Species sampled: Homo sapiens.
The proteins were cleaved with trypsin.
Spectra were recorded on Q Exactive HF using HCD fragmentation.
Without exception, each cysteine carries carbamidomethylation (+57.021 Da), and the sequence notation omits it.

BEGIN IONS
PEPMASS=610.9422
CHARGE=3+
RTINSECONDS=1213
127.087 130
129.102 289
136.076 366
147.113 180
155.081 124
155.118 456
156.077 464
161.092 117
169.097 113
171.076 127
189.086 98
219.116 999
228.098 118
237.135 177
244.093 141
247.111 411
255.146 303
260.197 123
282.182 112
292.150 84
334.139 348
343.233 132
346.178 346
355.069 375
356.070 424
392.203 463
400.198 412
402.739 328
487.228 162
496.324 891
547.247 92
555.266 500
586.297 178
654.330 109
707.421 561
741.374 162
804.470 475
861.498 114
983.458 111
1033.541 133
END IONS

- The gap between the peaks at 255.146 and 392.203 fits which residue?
  The gap equals 137.057 and corresponds to histidine (H), which has a residue mass of 137.059.

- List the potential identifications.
  M[Oxidation]VVNEGSDGGQSVYHVH
Assignment confidence: very high, 99%

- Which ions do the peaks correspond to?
  m/z 156.077: y1
m/z 255.146: y2
m/z 392.203: y3
m/z 555.266: y4
m/z 654.330: y5
m/z 741.374: y6
m/z 983.458: y9
m/z 247.111: b2
m/z 346.178: b3
m/z 237.135: y2-H2O
m/z 282.182: b3-CH4SO
m/z 219.116: a2
m/z 400.198: int(VYH)
m/z 487.228: int(SVYH)
m/z 136.076: imm(Y)

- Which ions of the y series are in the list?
  y1, y2, y3, y4, y5, y6 and y9.